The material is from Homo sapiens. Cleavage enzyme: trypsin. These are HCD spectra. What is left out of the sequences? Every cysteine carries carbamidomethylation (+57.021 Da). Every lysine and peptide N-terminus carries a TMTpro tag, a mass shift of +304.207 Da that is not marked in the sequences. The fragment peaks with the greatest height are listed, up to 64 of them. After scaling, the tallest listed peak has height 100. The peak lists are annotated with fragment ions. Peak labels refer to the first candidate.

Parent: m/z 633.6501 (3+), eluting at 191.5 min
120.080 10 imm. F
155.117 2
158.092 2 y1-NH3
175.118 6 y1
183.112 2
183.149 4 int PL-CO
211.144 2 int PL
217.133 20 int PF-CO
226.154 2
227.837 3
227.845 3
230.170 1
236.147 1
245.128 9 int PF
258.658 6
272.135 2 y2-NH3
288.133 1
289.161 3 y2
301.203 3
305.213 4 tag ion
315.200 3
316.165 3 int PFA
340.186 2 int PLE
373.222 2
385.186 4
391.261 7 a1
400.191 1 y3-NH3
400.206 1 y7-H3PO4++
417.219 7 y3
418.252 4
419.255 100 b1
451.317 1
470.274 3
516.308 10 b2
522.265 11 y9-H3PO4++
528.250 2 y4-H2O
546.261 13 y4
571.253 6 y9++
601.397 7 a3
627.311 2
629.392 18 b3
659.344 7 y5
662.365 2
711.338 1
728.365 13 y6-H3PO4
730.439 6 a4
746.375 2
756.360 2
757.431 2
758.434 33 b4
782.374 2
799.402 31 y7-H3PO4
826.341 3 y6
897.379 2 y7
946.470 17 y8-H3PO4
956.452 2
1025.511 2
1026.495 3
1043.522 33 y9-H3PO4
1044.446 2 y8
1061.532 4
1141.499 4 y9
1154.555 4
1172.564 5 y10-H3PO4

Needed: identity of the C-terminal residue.
Arginine (R)

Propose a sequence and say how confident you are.
NPLEPFAS[Phospho]LEQNR
Conf.: 99%
Close rivals: none found

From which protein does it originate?
Protein Jade-1 (JADE1, Q6IE81), residues 395 to 407.

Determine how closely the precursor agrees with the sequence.
m/z calculated: 633.6493. Resulting error: +1.3 ppm.

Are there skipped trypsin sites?
Count: 0.